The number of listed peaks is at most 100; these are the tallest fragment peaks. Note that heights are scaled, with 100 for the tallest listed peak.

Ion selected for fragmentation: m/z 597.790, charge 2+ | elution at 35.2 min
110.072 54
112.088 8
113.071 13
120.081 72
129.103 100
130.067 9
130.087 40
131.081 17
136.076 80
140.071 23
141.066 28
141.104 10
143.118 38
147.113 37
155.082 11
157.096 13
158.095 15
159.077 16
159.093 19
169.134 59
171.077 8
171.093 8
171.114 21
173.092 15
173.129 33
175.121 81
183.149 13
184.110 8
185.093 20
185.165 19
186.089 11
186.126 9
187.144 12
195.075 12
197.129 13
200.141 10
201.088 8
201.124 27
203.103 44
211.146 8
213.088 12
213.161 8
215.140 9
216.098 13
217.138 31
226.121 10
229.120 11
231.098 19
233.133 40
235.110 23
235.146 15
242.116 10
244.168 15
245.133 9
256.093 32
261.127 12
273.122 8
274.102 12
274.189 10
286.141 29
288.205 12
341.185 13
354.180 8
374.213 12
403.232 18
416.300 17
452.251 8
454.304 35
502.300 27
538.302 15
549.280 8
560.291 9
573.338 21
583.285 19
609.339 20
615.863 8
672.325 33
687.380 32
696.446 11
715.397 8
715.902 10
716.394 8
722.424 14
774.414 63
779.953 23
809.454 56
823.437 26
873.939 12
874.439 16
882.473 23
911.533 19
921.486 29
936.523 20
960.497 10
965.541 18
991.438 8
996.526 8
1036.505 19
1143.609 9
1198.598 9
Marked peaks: 175.121 (y1), 120.081 (F immonium), 774.414 (y7), 256.093 (b3-H2O), 687.380 (y6), 921.486 (y8), 141.066 (b2-H2O), 502.300 (y4), 573.338 (y5), 1036.505 (y9), 403.232 (y3), 131.081 (a2), 159.077 (b2), 158.095 (y1-NH3), 274.102 (b3), 273.122 (y2-NH3), 112.088 (R-NH3 immonium)
Peptide matches:
1. GTDFSNAVLDR - 0.99
Molecular formula: C50H79N15O19
Matched intensity: 24%
Bonds covered: 8 of 10
Order not fixed by the main ion series: G1-T2, L9-D10

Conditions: Proteolysis: trypsin. MS/MS fragmentation: HCD.